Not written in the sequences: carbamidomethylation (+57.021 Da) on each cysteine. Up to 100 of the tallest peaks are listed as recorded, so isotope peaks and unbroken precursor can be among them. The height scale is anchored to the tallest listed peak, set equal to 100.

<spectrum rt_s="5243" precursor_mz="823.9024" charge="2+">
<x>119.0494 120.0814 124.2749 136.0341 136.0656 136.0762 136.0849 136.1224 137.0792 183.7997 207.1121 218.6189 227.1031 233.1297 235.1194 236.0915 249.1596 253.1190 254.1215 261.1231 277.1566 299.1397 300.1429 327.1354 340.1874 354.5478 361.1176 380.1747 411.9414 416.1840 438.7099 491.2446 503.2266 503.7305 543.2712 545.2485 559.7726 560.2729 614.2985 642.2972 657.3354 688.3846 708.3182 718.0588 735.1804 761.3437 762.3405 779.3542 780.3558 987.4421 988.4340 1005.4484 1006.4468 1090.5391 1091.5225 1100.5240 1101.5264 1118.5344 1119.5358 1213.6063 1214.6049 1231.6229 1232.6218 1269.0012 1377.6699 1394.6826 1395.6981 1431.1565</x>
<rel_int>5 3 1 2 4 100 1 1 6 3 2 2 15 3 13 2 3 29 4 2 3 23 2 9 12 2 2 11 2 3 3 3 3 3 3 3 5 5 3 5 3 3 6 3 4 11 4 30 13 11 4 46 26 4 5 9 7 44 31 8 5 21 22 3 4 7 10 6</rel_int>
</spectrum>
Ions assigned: y2 +YA = 253.1190, y3 +Y = 416.1840, b2 +HP = 235.1194, b4 +YF = 545.2485, b5 +Y = 708.3182, b6 +A = 779.3542, b7 2+ +P = 438.7099, b8 +E = 1005.4484, b8 2+ = 503.2266, b9 +L = 1118.5344, b9 2+ = 559.7726, b10 +L = 1231.6229, b11 +Y = 1394.6826, b3-H2O = 380.1747, b6-H2O = 761.3437, b8-H2O = 987.4421, b9-H2O = 1100.5240, b10-H2O = 1213.6063, a9 = 1090.5391, internal PE = 227.1031, internal PY-CO = 233.1297, internal LY-CO = 249.1596, internal PY = 261.1231, internal LY = 277.1566, internal YY-CO = 299.1397, internal YY = 327.1354, internal PEL = 340.1874, internal PYFYA = 642.2972, imm. F = 120.0814, imm. Y = 136.0762, imm. Y 13C = 137.0792, y2 13C = 254.1215, internal YY-CO 13C = 300.1429, b8 2+ 13C = 503.7305, b9 2+ 13C = 560.2729, b6-H2O 13C = 762.3405, b6 13C = 780.3558, b8 13C = 1006.4468, b9-H2O 13C = 1101.5264, b9 13C = 1119.5358, b10-H2O 13C = 1214.6049, b10 13C = 1232.6218, b11 13C = 1395.6981
Best hit: HPYFYAPELLYYA
P(correct): 99%
Chemical formula: C84H107N15O20
Theoretical neutral mass: 1645.7817 Da
Precursor error: +5.2 ppm
Explained intensity: 89%
Bond coverage: 9 of 12
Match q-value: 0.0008
Measured neutral mass: 1645.790 Da
Specificity: one end was not made by the enzyme
Order not shown by the fragments: H1-P2, Y3-F4, Y12-A13

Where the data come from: Sample details: organism: Schmidingerella; strain: SPMC 176; material: shells; medium: artificial seawater with f/2 medium, fed Heterocapsa triquetra and Isochrysis galbana; extract: proteinase K then trypsin digest. Proteins were proteolysed with trypsin. Precursors were fragmented using HCD; instrument: Q Exactive.